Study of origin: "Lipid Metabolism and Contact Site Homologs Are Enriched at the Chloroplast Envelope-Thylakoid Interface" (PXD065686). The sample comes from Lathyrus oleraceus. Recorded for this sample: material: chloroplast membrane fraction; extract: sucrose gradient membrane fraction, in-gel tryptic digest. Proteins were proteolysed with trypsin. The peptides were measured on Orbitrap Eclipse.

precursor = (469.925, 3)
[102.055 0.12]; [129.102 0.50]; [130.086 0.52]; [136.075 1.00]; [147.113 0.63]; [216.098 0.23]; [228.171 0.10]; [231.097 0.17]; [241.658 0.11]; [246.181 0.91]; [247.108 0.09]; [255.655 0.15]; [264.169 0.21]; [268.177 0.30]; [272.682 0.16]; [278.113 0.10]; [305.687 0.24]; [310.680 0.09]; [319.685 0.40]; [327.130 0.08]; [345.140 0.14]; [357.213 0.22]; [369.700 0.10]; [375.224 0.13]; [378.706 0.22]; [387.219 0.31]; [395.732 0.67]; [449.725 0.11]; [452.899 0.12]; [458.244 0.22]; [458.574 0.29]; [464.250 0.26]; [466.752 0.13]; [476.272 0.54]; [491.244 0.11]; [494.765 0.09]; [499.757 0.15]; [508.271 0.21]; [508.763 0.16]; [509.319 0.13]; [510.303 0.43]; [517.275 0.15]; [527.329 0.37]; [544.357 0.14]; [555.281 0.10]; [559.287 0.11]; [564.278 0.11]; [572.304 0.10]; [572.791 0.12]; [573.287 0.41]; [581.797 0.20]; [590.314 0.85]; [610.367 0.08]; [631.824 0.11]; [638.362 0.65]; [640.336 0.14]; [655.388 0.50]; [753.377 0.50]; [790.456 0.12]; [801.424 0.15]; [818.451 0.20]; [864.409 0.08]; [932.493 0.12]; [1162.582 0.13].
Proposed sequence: KRIEQYNTEVK, probability 99%
PTMs: none
Theoretical neutral mass: 1406.7518 Da
Bond coverage: 8 of 10
Labelled peaks: imm(Y) at 136.075 | y_2 at 246.181 | y_5 at 590.314 | b_5-NH3 at 638.362 | y_1 at 147.113 | y_4 at 476.272 | y_1-NH3 at 130.086 | y_6 at 753.377 | y_1-H2O at 129.102 | b_5 at 655.388 | b_4-NH3 at 510.303 | y_5-NH3 at 573.287 | b_5-NH3++ at 319.685 | b_4 at 527.329 | b_2-NH3 at 268.177 | p-NH3+++ at 464.250 | NT internal at 216.098 | y_3-H2O at 357.213 | b_8-H2O++ at 508.271 | b_4++ at 264.169 | b_6 at 818.451 | b_9++ at 581.797 | TE internal at 231.097 | b_8-NH3++ at 508.763 | b_6-NH3 at 801.424 | b_4-NH3++ at 255.655 | b_8++ at 517.275 | NTE internal at 345.140 | y_10++ at 640.336 | b_4-H2O at 509.319 | y_3 at 375.224 | b_7++ at 466.752 | b_9 at 1162.582 | a_6 at 790.456 | imm(E) at 102.055 | b_7 at 932.493 | b_9-H2O++ at 572.791 | y_10-NH3++ at 631.824 | y_5-H2O at 572.304 | YN internal at 278.113 | y_2-H2O at 228.171 | y_7-NH3 at 864.409 | NTE-H2O internal at 327.130